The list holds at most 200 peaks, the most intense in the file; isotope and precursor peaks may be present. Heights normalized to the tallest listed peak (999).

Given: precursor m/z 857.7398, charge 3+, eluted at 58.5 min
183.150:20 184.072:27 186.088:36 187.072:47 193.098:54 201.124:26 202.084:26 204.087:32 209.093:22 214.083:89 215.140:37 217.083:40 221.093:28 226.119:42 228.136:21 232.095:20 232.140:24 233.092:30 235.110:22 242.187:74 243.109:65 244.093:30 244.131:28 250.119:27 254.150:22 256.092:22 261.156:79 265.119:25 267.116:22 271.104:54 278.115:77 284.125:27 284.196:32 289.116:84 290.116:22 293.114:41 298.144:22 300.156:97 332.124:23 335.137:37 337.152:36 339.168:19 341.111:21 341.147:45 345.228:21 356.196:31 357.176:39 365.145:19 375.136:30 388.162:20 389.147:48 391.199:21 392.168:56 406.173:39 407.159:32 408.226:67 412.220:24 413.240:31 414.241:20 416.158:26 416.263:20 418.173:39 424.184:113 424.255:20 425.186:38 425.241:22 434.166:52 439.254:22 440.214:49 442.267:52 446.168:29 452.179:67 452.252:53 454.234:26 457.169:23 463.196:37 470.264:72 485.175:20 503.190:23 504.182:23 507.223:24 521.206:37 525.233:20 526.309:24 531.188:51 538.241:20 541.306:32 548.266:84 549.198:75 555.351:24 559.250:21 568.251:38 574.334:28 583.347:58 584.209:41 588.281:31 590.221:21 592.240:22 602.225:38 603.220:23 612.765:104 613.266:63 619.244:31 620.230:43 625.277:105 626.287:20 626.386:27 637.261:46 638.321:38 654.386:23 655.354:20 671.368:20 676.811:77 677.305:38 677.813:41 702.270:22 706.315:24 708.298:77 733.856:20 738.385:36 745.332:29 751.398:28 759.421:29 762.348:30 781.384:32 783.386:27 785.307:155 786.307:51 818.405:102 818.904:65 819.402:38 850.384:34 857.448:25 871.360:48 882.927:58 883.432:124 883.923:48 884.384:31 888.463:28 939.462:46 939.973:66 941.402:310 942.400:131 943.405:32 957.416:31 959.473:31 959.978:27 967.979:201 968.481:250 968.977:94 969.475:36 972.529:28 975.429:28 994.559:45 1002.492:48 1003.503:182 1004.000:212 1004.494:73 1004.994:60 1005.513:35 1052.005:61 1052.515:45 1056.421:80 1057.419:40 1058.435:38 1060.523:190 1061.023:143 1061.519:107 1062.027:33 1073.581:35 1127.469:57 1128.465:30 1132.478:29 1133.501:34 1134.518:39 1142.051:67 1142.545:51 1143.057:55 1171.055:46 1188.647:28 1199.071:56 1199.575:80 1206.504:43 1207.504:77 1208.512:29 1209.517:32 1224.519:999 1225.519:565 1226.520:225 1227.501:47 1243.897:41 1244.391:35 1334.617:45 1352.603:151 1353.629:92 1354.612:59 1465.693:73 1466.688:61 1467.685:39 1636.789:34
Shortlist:
#1 SSGGYNAGLEGLLKPADGVC[Carbamidomethyl]GC[Carbamidomethyl]FNK (99%)
Explained intensity: 69% | Cleavages seen: 21 of 24 | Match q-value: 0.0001 | Order taken from the database: G11-L12, N24-K25
Peak identities: 261.156 = y2; 408.226 = y3; 568.251 = y4; 625.277 = y5; 785.307 = y6; 884.384 = y7; 941.402 = y8; 1056.421 = y9; 1127.469 = y10; 1224.519 = y11; 612.765 = y11++; 1352.603 = y12; 676.811 = y12++; 1465.693 = y13; 818.405 = y15++; 882.927 = y16++; 939.462 = y17++; 967.979 = y18++; 1003.503 = y19++; 1060.523 = y20++; 1142.051 = y21++; 1199.071 = y23++; 232.095 = b3; 289.116 = b4; 452.179 = b5; 637.261 = b7; 1002.492 = b21++; 244.131 = y2-NH3; 391.199 = y3-NH3; 1206.504 = y11-H2O; 1207.504 = y11-NH3; 1334.617 = y12-H2O; 781.384 = y14-NH3++; 959.473 = y18-NH3++; 1052.005 = y20-NH3++; 214.083 = b3-H2O; 271.104 = b4-H2O; 434.166 = b5-H2O; 549.198 = b6-NH3; 619.244 = b7-H2O; 620.230 = b7-NH3; 975.429 = b11-H2O; 424.184 = a5; 184.072 = int SGG-H2O; 186.088 = int NA; 187.072 = int EG; 193.098 = int GY-CO; 202.084 = int SGG; 221.093 = int GY; 242.187 = int LK; 243.109 = int NAG; 244.093 = int ADG; 250.119 = int YN-CO; 278.115 = int YN; 284.125 = int PAD; 284.196 = int GLL; 300.156 = int GLE; 335.137 = int GYN; 341.147 = int PADG; 356.196 = int NAGL; 357.176 = int GLEG; 365.145 = int SGGY; 406.173 = int GYNA; 412.220 = int KPAD; 413.240 = int LEGL; 440.214 = int PADGV; 290.116 = b4 isotope; 425.186 = a5 isotope; 613.266 = y11++ isotope; 786.307 = y6 isotope; 818.904 = y15++ isotope; 819.402 = y15++ 2nd isotope; 942.400 = y8 isotope; 943.405 = y8 2nd isotope; 959.978 = y18-NH3++ isotope; 968.481 = y18++ isotope; 968.977 = y18++ 2nd isotope; 969.475 = y18++ 3rd isotope; 1004.000 = y19++ isotope; 1004.494 = y19++ 2nd isotope; 1004.994 = y19++ 3rd isotope; 1052.515 = y20-NH3++ isotope; 1057.419 = y9 isotope; 1061.023 = y20++ isotope; 1061.519 = y20++ 2nd isotope; 1062.027 = y20++ 3rd isotope; 1128.465 = y10 isotope; 1142.545 = y21++ isotope; 1199.575 = y23++ isotope; 1208.512 = y11-NH3 isotope; 1209.517 = y11-NH3 2nd isotope; 1225.519 = y11 isotope; 1226.520 = y11 2nd isotope; 1466.688 = y13 isotope; 1467.685 = y13 2nd isotope

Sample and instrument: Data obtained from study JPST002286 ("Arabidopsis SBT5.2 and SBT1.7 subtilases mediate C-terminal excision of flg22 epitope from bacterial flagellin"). Experimental condition: organism: Arabidopsis thaliana; strain: Columbia; material: submerged culture medium; genotype: wild type; medium: B5 liquid medium with 1% sucrose; extract: Lys-C/trypsin digest. The peptides result from digestion with trypsin. The peptide ions were fragmented by HCD; the mass spectrometer was Q Exactive.